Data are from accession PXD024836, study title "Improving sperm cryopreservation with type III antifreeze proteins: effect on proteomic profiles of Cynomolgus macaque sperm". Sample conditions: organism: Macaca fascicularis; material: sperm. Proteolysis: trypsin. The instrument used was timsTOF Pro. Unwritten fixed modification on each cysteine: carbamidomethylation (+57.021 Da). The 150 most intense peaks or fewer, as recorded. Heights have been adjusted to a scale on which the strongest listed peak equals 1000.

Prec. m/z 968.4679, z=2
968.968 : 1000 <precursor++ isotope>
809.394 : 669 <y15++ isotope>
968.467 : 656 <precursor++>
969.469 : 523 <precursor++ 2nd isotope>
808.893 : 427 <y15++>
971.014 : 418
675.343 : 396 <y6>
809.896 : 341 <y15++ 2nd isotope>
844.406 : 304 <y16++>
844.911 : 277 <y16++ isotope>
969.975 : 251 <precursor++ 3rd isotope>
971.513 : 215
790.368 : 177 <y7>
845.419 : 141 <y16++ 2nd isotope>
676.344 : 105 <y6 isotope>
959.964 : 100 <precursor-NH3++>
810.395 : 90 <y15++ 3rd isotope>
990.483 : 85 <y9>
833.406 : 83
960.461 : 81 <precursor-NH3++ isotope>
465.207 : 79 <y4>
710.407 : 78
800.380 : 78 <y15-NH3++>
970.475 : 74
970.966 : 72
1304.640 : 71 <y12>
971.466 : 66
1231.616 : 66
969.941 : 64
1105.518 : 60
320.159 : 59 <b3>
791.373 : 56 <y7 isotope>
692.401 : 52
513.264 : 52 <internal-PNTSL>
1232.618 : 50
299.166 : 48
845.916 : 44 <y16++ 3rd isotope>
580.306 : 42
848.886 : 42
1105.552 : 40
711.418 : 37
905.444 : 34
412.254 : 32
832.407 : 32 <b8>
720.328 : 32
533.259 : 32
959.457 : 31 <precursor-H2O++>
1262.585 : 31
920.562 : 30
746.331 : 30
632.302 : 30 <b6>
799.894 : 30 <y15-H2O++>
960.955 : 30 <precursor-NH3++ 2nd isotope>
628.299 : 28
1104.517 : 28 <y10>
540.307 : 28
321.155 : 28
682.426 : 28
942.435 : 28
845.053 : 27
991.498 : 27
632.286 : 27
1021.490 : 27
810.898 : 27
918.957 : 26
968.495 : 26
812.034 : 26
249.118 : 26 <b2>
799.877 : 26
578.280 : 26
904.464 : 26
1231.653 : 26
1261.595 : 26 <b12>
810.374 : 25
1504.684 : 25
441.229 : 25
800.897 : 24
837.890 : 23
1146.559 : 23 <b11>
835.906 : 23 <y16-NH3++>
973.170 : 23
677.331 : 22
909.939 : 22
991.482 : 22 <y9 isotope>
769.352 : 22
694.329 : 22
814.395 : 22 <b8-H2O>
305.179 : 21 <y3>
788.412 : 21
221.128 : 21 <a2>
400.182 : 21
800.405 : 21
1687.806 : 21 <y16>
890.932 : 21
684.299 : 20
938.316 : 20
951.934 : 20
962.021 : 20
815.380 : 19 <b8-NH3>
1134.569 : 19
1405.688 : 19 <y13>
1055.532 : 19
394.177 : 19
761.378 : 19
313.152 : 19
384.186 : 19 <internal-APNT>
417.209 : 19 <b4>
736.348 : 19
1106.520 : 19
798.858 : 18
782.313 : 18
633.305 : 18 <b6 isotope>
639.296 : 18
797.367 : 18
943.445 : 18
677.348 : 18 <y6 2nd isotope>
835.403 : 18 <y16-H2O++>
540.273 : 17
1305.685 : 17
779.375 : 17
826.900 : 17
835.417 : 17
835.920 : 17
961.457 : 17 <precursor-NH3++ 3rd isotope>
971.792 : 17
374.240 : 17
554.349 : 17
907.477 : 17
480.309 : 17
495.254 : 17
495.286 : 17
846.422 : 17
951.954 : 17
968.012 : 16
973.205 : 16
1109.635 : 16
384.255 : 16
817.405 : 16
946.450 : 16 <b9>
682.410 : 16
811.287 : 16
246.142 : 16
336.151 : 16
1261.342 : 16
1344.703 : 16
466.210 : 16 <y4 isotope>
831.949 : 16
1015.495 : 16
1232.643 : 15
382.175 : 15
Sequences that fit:
  TFAPNTSLNSLDPICSAK - confident, 99%
Modifications: only the fixed ones; Formula: C83H134N22O29S; Calculated monoisotopic mass: 1934.9408 Da; Error: -10.1 ppm; Cleavages seen: 11 of 17; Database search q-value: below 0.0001; Stretches of unproven order: T1-F2, S7-L8, S10-L11, P13-I14, S16-K18